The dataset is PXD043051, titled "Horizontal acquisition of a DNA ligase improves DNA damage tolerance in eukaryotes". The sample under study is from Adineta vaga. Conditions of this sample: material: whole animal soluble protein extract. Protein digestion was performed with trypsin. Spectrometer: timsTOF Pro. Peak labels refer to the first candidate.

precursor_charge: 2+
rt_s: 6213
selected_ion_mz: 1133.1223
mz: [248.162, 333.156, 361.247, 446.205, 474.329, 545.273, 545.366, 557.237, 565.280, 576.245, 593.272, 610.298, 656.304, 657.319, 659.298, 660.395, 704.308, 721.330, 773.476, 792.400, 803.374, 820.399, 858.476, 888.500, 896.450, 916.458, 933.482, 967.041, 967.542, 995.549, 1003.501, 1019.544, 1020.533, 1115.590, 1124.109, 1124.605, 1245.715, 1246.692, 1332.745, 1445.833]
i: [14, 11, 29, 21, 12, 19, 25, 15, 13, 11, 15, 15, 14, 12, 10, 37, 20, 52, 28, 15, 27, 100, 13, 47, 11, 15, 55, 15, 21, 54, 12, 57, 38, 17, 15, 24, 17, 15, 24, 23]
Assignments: 248.162 = y2, 361.247 = y3, 474.329 = y4, 545.366 = y5, 660.395 = y6, 967.041 = y17 2+, 995.549 = y18 2+, 333.156 = b3, 593.272 = b5, 721.330 = b6, 576.245 = b5-NH3, 704.308 = b6-NH3, 565.280 = a5, 1124.109 = prec-H2O 2+, 1124.605 = prec-NH3 2+, 446.205 = int. QGPY, 967.542 = y17 2+ 13C
Potential peptides:
- FQGPYQILSLLMDVDALITK - 0.90
Elemental formula: C105H169N23O30S
Intensity explained: 39%
Bonds covered: 9 of 19
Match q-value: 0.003
Precursor neutral mass: 2264.230 Da